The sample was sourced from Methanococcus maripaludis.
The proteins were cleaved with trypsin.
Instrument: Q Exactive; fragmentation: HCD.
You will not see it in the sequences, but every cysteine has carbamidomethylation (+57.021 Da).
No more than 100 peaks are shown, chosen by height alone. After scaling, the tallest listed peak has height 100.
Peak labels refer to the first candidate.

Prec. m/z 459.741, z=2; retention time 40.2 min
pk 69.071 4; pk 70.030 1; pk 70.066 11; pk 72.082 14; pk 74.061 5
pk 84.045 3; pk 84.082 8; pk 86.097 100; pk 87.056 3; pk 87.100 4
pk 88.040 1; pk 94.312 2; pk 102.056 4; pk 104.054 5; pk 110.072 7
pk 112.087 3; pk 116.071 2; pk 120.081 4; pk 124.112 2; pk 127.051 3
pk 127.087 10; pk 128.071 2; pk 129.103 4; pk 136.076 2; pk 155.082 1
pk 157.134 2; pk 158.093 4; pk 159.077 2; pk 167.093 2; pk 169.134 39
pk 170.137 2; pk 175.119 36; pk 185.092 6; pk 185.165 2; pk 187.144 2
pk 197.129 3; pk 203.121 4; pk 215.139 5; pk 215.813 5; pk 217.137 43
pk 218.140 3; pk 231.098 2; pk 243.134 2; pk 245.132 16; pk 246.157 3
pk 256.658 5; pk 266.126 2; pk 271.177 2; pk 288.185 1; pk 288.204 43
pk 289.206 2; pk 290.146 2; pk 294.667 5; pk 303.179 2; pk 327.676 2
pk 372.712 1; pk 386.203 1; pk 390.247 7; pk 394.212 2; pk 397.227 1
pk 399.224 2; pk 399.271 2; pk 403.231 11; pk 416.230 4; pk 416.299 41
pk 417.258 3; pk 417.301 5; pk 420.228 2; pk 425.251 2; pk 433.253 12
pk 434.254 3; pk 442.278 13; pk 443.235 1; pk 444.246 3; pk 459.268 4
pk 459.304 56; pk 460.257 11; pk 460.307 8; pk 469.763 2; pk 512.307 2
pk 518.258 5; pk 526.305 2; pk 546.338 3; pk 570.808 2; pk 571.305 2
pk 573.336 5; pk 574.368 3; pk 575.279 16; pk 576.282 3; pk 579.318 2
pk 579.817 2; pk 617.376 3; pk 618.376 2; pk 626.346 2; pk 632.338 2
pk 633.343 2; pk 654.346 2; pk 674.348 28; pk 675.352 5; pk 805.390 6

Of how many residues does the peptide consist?
Peptide length = 8 residues.

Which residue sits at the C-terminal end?
R, arginine.

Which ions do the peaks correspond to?
175.12: y1 +R, 288.20: y2 +I, 403.23: y3 +D, 518.26: y4 +N(deam), 575.28: y5 +G, 674.35: y6 +V, 805.39: y7 +M, 245.13: b2 +IM, 158.09: y1-NH3, 271.18: y2-NH3, 386.20: y3-NH3, 217.14: a2, 72.08: immonium V, 86.10: immonium L/I, 88.04: immonium D, 104.05: immonium M, 112.09: immonium R-NH3, 87.10: immonium L/I+i, 218.14: a2+i, 289.21: y2+i, 576.28: y5+i, 675.35: y6+i

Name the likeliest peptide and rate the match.
IMVGN(deam)DIR (firm)

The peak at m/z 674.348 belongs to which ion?
m/z 674.348 is y6: the last 6 residues (VGNDIR), charge 1+.

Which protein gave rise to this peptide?
Phosphomannomutase (algC, A0A2L1CBV7), residues 35 to 42 (other genes whose proteins hold it: 11).

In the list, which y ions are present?
y1, y2, y3, y4, y5, y6 and y7.